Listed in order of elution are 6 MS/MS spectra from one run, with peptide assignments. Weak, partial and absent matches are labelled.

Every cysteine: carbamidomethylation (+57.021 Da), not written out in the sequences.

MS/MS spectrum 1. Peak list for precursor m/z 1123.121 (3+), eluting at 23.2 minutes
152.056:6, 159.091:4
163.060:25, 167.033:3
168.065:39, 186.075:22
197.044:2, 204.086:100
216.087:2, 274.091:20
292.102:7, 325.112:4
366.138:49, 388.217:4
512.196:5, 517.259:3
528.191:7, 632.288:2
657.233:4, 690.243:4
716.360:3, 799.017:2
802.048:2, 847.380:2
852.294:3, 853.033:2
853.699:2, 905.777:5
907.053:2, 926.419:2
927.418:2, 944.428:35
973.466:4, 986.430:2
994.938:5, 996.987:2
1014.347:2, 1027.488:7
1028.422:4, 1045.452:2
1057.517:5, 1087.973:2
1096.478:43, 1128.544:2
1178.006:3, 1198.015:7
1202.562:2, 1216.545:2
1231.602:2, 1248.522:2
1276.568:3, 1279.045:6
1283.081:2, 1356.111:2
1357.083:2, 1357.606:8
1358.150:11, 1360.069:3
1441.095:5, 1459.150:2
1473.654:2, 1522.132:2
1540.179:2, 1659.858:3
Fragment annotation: y4 at 388.217 | y5 at 517.259 | y6 at 632.288 | y8 at 847.380 | y9 at 944.428 | y10 at 1057.517 | y11 at 1128.544 | y14 at 1473.654 | b9 at 1045.452 | b12 at 1357.606 | y9-H2O at 926.419 | y9-NH3 at 927.418 | b9-NH3 at 1028.422 | oxonium HexNAc-2H2O at 168.065 | oxonium HexNAc-H2O at 186.075 | oxonium HexNAc at 204.086 | oxonium HexHexNAc at 366.138 | oxonium Hex2HexNAc at 528.191 | Y2+++ at 799.017 | Y3+++ at 853.033 | Y4+++ at 907.053 | Y0++ at 994.938 | Y1++ at 1096.478 | Y2++ at 1198.015 | Y3++ at 1279.045 | Y4++ at 1360.069 | Y5++ at 1441.095 | W immonium at 159.091
Call: WNNTGCQALPSQDEGPSK plus an N-glycan near 1378 Da; its composition is open
How sure: strong, 90%
Alternative assignments: none found

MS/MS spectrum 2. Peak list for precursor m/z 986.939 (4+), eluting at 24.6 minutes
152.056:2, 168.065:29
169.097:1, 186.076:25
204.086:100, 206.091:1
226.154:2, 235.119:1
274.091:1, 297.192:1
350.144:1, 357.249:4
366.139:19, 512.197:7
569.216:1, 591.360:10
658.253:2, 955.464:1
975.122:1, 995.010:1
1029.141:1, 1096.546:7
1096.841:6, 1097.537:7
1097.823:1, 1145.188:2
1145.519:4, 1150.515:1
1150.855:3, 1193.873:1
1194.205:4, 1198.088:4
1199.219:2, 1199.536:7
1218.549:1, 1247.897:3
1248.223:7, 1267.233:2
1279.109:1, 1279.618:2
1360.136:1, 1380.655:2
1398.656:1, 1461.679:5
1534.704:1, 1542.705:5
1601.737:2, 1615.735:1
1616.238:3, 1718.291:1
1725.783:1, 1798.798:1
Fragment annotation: y3 at 357.249 | y5 at 591.360 | b2 at 169.097 | b3 at 297.192 | b13 at 1398.656 | b13-H2O at 1380.655 | b15-NH3 at 1615.735 | oxonium HexNAc-2H2O at 168.065 | oxonium HexNAc-H2O at 186.076 | oxonium HexNAc at 204.086 | oxonium HexHexNAc at 366.139 | oxonium HexHexNAcFuc at 512.197 | Y0++ at 995.010 | Y1++ at 1096.546 | Y2++ at 1198.088 | Y3++ at 1279.109 | Y4++ at 1360.136 | int(PK) at 226.154 | int(PH) at 235.119 | int(DPH) at 350.144 | Y3++ M+1 at 1279.618
Call: APKPVEMVENSTDPHPIK plus an N-glycan near 1956 Da; its composition is open
How sure: strong, 90%
Alternative assignments: none found

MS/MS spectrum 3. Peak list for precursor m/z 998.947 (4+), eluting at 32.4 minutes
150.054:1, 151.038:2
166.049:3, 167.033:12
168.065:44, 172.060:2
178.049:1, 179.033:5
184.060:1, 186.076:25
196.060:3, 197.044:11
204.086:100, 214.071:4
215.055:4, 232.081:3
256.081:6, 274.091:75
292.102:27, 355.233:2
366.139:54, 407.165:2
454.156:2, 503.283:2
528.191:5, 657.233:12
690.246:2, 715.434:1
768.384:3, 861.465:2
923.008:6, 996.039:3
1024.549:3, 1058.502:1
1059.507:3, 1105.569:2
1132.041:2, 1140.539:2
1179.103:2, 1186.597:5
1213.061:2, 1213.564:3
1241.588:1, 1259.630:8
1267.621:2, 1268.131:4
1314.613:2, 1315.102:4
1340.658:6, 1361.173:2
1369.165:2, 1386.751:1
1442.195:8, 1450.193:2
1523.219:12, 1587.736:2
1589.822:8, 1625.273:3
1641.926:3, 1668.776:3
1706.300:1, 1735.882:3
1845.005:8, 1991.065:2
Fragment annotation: -
Call: no peptide assigned

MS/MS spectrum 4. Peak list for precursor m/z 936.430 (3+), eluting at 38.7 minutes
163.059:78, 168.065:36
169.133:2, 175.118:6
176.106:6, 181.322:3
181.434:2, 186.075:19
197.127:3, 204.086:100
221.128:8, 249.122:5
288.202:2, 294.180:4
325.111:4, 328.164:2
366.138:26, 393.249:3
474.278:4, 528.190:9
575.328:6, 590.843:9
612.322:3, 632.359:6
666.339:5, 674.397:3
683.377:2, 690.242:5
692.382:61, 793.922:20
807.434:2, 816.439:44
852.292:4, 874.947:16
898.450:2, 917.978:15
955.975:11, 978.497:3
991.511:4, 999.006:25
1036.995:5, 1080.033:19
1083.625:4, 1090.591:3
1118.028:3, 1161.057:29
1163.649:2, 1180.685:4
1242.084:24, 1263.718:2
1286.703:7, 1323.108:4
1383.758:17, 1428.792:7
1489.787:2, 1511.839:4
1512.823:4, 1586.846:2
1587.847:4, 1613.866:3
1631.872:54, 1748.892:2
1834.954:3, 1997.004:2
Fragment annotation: y1 at 175.118 | y2 at 288.202 | y3 at 474.278 | y4 at 575.328 | y5 at 674.397 | y9 at 1083.625 | y10 at 1180.685 | y10++ at 590.843 | b2 at 249.122 | y10-NH3 at 1163.649 | y11-H2O at 1263.718 | y11-H2O++ at 632.359 | b3-H2O at 328.164 | a2 at 221.128 | oxonium HexNAc-2H2O at 168.065 | oxonium HexNAc-H2O at 186.075 | oxonium HexNAc at 204.086 | oxonium HexHexNAc at 366.138 | oxonium Hex2HexNAc at 528.190 | Y2+++ at 612.322 | Y3+++ at 666.339 | Y1++ at 816.439 | Y2++ at 917.978 | Y3++ at 999.006 | Y4++ at 1080.033 | Y5++ at 1161.057 | Y0 at 1428.792 | Y1 at 1631.872 | Y2 at 1834.954 | Y3 at 1997.004 | int(PV-CO) at 169.133 | int(PV) at 197.127 | int(PPV) at 294.180 | int(PPVV) at 393.249
Call: FTPPVVN[+1378.4757]VTWLR
How sure: strong, 90%
Alternative assignments: none found
PTMs: an N-glycan of composition HexNAc2Hex6 on N7 | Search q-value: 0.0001

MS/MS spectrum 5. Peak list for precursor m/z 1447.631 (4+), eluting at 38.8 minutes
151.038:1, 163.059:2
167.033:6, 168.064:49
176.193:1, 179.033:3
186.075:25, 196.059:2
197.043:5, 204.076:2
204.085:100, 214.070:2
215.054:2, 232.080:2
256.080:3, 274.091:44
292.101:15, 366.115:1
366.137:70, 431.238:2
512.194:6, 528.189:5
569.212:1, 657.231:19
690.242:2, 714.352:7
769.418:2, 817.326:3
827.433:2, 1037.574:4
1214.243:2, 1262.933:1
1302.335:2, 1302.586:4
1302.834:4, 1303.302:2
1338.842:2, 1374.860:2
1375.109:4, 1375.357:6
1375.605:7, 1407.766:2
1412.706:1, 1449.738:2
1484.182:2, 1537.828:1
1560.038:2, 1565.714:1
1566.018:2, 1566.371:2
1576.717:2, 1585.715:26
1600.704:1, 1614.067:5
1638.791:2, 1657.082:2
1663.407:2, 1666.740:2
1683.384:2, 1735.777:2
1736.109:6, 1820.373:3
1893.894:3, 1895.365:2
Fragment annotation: -
Call: no reliable match

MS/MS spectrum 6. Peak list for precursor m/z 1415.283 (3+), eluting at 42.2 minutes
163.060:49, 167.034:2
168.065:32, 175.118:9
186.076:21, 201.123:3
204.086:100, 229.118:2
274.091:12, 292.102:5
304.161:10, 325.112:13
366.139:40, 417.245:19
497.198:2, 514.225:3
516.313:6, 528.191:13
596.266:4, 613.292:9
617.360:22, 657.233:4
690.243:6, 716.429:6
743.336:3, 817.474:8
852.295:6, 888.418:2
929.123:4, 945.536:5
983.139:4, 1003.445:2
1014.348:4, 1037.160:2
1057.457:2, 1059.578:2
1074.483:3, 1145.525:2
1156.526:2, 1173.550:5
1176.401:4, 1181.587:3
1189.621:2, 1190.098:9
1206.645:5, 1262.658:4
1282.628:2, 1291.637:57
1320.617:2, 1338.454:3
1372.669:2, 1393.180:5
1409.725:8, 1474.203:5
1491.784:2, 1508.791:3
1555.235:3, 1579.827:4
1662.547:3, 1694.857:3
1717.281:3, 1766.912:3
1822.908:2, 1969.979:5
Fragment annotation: y1 at 175.118 | y2 at 304.161 | y3 at 417.245 | y4 at 516.313 | y5 at 617.360 | y6 at 716.429 | y7 at 817.474 | y8 at 945.536 | y9 at 1059.578 | y10 at 1206.645 | y13 at 1491.784 | y15 at 1766.912 | b2 at 229.118 | b5 at 514.225 | b6 at 613.292 | b8 at 888.418 | b9 at 1003.445 | b10 at 1074.483 | b11 at 1173.550 | b12 at 1320.617 | y10-NH3 at 1189.621 | b5-NH3 at 497.198 | b6-NH3 at 596.266 | b7-NH3 at 743.336 | b10-NH3 at 1057.457 | b11-NH3 at 1156.526 | a2 at 201.123 | oxonium HexNAc-2H2O at 168.065 | oxonium HexNAc-H2O at 186.076 | oxonium HexNAc at 204.086 | oxonium HexHexNAc at 366.139 | oxonium Hex2HexNAc at 528.191 | Y2+++ at 929.123 | Y3+++ at 983.139 | Y4+++ at 1037.160 | Y0++ at 1190.098 | Y1++ at 1291.637 | Y2++ at 1393.180 | Y3++ at 1474.203 | Y4++ at 1555.235
Call: DLNGNVFQDAVFNQTVTVIER with an N-glycan of about 1865 Da, composition not settled
How sure: strong, 90%
Alternative assignments: none found

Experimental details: Cleaved with trypsin. Fragmented by HCD.